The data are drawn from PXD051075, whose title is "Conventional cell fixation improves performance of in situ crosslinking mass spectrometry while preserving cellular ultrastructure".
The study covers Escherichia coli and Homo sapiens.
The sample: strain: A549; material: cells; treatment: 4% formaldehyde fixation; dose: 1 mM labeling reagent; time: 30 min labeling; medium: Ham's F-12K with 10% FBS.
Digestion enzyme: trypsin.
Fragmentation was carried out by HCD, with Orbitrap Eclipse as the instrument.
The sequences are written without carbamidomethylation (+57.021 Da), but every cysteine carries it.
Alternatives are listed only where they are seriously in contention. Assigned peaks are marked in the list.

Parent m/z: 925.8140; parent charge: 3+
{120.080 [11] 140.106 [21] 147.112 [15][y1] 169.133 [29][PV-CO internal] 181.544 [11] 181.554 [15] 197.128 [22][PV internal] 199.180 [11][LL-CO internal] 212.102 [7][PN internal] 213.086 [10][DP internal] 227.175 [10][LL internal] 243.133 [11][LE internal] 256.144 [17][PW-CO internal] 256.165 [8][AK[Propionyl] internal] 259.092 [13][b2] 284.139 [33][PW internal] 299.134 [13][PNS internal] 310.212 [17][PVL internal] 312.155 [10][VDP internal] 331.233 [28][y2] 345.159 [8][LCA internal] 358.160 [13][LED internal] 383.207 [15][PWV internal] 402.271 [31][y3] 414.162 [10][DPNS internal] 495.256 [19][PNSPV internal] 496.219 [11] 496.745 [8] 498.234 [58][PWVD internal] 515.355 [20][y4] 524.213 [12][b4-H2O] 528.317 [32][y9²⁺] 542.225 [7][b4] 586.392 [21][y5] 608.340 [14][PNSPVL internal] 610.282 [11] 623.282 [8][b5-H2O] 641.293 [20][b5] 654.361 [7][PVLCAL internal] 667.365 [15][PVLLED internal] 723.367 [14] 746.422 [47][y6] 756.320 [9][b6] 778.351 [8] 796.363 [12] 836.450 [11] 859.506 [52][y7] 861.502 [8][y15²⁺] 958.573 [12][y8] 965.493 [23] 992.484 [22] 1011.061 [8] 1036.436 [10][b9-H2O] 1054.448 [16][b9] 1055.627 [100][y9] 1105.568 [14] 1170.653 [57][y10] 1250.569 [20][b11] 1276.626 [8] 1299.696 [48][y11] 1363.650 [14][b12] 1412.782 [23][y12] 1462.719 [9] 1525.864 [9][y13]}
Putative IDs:
#1 EEPWVDPNSPVLLEDPVLCALAK[Propionyl]K | fairly high
Mods: propionylation on K23 | Share of listed intensity explained: 82% | Bonds covered: 18 of 23 | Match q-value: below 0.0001 | Precursor neutral mass: 2774.420 Da